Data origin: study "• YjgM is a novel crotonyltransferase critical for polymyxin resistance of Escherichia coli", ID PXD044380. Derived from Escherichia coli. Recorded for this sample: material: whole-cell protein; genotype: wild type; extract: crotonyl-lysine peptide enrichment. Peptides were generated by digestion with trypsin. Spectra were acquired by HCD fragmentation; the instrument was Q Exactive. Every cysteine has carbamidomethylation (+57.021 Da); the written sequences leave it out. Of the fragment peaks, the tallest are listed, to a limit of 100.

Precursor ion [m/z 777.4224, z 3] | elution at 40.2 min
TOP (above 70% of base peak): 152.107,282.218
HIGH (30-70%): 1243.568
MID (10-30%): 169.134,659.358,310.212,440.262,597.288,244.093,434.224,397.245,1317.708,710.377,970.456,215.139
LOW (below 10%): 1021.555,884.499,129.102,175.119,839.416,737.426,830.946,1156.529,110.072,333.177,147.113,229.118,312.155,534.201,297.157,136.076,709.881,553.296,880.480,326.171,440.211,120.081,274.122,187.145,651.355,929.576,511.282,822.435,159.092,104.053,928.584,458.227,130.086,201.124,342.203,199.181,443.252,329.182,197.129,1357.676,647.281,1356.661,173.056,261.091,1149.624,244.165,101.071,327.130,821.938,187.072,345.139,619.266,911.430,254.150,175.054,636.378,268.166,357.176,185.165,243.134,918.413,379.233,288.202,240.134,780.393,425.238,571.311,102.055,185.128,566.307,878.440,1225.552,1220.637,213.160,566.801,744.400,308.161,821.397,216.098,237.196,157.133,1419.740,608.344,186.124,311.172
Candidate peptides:
1) GDALTLVELTPAQHFTK(cr)PPAR [0.99]
PTMs: crotonylation on K17
Chemical formula: C106H168N28O31
Theoretical neutral mass: 2329.2430 Da
Cleavages seen: 15 of 20
Protein: DNA topoisomerase 1 (topA, P06612)
Location: 456-476
Protein's organism: Escherichia coli
Observed mass: 2329.245 Da
Residues the ladder does not order: G1-D2, E8-L9, P11-A12, P18-A20
Matched peaks: 101.071 [Imm-Q], 102.055 [Imm-E], 110.072 [Imm-H], 120.081 [Imm-F], 173.056 [b2], 175.119 [y1], 216.098 [a3], 244.093 [b3], 297.157 [internal-PAQ], 329.182 [a4], 342.203 [internal-LVE], 357.176 [b4], 440.211 [b5-H2O], 440.262 [y4], 443.252 [internal-TLVE], 458.227 [b5], 511.282 [y8^2], 553.296 [b6-H2O], 566.307 [y9-H2O^2], 566.801 [y9-NH3^2], 571.311 [b6], 636.378 [y5], 659.358 [y11^2], 709.881 [y12^2], 737.426 [y6], 821.938 [y14-H2O^2], 822.435 [y14-NH3^2], 830.946 [y14^2], 880.480 [y15^2], 884.499 [y7], 1021.555 [y8], 1149.624 [y9], 1317.708 [y11]